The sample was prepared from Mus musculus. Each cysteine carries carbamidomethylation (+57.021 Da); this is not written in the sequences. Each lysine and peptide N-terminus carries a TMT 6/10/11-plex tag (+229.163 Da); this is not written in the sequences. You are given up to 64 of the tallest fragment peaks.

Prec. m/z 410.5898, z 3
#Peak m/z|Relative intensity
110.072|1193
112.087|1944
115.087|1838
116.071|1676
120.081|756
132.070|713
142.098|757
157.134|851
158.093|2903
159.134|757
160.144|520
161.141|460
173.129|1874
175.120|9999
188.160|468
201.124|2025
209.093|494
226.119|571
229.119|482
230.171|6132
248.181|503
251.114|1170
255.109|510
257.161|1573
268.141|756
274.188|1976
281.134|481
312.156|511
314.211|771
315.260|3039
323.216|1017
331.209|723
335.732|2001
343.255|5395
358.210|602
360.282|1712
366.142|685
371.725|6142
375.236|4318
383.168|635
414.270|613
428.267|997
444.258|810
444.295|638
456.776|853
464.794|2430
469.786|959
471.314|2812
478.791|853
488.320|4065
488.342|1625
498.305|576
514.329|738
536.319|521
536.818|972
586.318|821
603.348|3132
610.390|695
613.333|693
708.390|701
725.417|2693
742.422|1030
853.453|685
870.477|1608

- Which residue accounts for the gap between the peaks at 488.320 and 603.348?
  Gap 115.028: asparagine (N) with deamidation, residue mass 115.027.

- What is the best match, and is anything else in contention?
  IQRN(deam)LTVR (confidence 0.99)

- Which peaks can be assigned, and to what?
  y1 = 175.120, b4++ = 371.725, intact tag = 230.171, b1 = 343.255, y3 = 375.236, y4 = 488.320, y5 = 603.348, a1 = 315.260, y1-NH3 = 158.093, b2 = 471.314, b4-NH3 = 725.417, int TV = 201.124, y2 = 274.188, immonium R-NH3 = 112.087, int TV-CO = 173.129, y7-NH3 = 870.477, y2-NH3 = 257.161, b5++ = 428.267, b6-H2O++ = 469.786, b6++ = 478.791, y5-NH3 = 586.318, y7++ = 444.258, b3++ = 314.211, b3-NH3 = 610.390, y3-NH3 = 358.210, int N(deam)L = 229.119

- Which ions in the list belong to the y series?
  y1, y2, y3, y4, y5 and y7.